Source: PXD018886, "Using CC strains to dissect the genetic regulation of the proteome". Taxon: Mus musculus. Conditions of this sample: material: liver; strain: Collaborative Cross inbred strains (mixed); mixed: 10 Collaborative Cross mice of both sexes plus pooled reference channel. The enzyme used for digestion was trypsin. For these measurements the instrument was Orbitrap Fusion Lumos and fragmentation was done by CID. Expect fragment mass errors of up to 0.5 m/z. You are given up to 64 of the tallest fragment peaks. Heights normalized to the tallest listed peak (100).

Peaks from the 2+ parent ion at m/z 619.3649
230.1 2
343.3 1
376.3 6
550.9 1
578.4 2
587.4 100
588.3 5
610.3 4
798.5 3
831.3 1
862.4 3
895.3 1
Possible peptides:
1. (+229.16)-ISM(+15.99)ADVK(+229.16) [55%]
2. anything else [45%]
Neutral mass: 1236.715 Da
Fragment ions: 343.3 is b1, 376.3 is y1, 610.3 is prec-H2O 2+, 862.4 is b6